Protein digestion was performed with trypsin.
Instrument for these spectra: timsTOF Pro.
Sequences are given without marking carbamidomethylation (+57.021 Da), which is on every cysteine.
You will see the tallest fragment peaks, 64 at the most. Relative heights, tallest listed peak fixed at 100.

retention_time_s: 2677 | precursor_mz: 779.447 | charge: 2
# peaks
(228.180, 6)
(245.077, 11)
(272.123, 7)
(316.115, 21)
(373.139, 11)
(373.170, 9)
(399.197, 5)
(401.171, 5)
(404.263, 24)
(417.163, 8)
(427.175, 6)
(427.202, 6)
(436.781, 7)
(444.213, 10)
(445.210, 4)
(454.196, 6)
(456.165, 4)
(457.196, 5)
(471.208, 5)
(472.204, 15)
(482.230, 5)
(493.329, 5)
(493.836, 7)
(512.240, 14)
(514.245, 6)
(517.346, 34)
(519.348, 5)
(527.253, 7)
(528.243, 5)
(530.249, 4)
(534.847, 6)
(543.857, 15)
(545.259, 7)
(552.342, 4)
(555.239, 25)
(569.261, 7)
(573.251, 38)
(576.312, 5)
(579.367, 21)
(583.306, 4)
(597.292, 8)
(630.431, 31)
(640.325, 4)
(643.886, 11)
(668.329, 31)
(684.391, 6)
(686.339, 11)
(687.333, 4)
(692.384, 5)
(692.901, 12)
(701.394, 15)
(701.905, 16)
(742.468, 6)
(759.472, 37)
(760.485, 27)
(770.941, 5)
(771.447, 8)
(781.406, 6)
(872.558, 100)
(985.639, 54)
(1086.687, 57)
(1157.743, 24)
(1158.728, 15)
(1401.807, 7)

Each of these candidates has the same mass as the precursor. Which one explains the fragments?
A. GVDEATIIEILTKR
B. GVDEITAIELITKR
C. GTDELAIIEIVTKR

Answer A: GVDEATIIEILTKR. For the b and y ions, the match counts are 21 for A, 16 for B and 2 for C.

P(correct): 99%
Peak identities:
404.263  y3
517.346  y4
630.431  y5
759.472  y6
872.558  y7
436.781  y7 2+
985.639  y8
493.329  y8 2+
1086.687  y9
543.857  y9 2+
1157.743  y10
579.367  y10 2+
643.886  y11 2+
1401.807  y12
701.394  y12 2+
272.123  b3
401.171  b4
472.204  b5
573.251  b6
686.339  b7
692.384  b13 2+
534.847  y9-H2O 2+
692.901  y12-NH3 2+
454.196  b5-H2O
555.239  b6-H2O
668.329  b7-H2O
781.406  b8-H2O
373.170  a4
444.213  a5
545.259  a6
770.941  precursor-NH3 2+
245.077  internal DE
316.115  internal DEA
417.163  internal DEAT
771.447  precursor-NH3 2+ 13C